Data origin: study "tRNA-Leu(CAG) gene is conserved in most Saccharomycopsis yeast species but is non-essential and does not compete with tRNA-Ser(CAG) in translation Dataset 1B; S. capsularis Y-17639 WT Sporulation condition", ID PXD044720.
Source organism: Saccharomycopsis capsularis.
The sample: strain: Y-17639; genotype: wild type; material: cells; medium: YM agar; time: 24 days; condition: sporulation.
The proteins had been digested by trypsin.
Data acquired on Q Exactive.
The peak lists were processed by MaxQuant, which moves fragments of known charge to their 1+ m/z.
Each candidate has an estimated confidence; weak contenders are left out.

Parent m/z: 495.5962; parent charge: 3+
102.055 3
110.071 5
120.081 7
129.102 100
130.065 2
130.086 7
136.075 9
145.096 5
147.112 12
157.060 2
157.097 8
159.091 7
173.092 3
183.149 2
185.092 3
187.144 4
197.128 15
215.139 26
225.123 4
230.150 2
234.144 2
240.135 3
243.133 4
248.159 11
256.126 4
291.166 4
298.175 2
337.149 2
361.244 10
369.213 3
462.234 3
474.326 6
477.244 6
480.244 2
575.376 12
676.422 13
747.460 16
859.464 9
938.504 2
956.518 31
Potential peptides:
- GVDEKPPATLWGSK, probability 99%
PTMs: none; Calculated monoisotopic mass: 1483.7671 Da; Mass error: -0.2 ppm; Bond coverage: 7 of 13; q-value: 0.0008; From protein: Actin-related protein 2/3 complex subunit (DASC09_019070, A0AAV5QJ23); Location: 182-195; Observed mass: 1483.767 Da
Peak annotations:
  102.055 imm(E)
  129.102 a2
  130.086 y1-NH3
  145.096 AT-CO internal
  147.112 y1
  157.097 b2
  159.091 imm(W)
  173.092 AT internal
  187.144 TL-CO internal
  197.128 TL-H2O internal
  215.139 TL internal
  234.144 y2
  256.126 b5-H2O++
  291.166 y3
  477.244 y4
  859.464 y8
  938.504 y9-H2O
  956.518 y9